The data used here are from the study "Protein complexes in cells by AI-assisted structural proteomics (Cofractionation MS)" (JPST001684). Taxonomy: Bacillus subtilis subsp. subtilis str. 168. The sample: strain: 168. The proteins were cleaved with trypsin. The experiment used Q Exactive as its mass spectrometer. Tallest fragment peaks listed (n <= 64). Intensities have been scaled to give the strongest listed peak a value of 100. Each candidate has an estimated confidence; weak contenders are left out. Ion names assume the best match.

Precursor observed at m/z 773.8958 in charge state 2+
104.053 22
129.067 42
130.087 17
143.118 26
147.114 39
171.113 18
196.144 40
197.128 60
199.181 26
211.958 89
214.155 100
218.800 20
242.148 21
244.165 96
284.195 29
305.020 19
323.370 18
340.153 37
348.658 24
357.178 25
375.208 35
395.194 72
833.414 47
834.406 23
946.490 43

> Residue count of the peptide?
13 residues in total.

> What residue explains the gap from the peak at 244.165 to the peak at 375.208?
It works out to 131.043, which fits methionine (M) (residue mass 131.040).

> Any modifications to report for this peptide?
None to report.

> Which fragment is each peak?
{"104.053": "imm M", "130.087": "y_1-17", "147.114": "y_1", "214.155": "a_2", "242.148": "b_2", "244.165": "y_2", "340.153": "b_3-17", "357.178": "b_3", "375.208": "y_3", "833.414": "y_7", "946.490": "y_8"}

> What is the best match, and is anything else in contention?
QIDMIITDIEMPK (confidence 99%)

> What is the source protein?
Chemotaxis protein CheV (cheV, P37599), residues 228 to 240.

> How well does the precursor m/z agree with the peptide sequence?
Against the calculated m/z of 773.8964, the error is -0.8 ppm.